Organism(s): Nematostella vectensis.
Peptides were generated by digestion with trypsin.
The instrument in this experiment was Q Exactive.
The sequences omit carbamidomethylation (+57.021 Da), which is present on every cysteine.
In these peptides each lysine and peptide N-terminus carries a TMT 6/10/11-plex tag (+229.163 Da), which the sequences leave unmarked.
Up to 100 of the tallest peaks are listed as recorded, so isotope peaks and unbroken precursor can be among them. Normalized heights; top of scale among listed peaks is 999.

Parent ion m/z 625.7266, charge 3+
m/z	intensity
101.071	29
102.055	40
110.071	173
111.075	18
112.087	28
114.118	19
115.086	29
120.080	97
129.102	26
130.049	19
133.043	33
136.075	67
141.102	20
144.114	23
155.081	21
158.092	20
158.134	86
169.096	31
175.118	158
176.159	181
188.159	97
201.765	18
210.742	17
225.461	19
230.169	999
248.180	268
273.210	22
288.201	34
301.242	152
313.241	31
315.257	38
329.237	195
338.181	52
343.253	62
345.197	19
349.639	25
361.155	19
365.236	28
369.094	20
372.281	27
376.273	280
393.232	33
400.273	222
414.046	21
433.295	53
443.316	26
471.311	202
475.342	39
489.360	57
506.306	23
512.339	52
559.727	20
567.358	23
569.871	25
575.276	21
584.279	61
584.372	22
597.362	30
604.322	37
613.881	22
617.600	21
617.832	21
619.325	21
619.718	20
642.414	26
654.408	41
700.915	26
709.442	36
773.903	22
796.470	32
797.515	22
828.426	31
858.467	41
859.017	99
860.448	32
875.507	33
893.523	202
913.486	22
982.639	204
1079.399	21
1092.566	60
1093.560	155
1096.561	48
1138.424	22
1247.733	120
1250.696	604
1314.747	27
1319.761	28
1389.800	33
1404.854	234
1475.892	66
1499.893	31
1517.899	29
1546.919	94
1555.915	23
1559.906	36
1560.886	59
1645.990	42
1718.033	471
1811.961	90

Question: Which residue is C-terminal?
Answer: Lysine [K].

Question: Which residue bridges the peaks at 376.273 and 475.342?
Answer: With a residue mass of 99.068, valine (V) matches the gap of 99.069.

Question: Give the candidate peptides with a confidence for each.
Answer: VAAPGKPSSFVK (secure)

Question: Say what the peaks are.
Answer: 230.169 = intact tag | 376.273 = y1 | 1404.854 = y9 | 400.273 = b2 | 982.639 = b6 | 471.311 = b3 | 893.523 = y6 | 329.237 = b1 | 301.242 = a1 | 120.080 = immonium F | 1546.919 = y11 | 1475.892 = y10 | 512.339 = internal-PGK | 654.408 = y8 2+ | 475.342 = y2 | 709.442 = y4 | 875.507 = y6-H2O | 796.470 = y5 | 1499.893 = b11 | 372.281 = a2 | 700.915 = b10 2+ | 443.316 = a3 | 619.718 = p-H2O 3+

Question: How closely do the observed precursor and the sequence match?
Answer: The computed m/z is 625.7272; the error is therefore -1.0 ppm.

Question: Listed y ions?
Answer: y1, y2, y4, y5, y6, y8, y9, y10 and y11.

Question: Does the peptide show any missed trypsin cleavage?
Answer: None were missed.

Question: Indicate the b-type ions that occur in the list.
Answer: b1, b2, b3, b6, b10 and b11.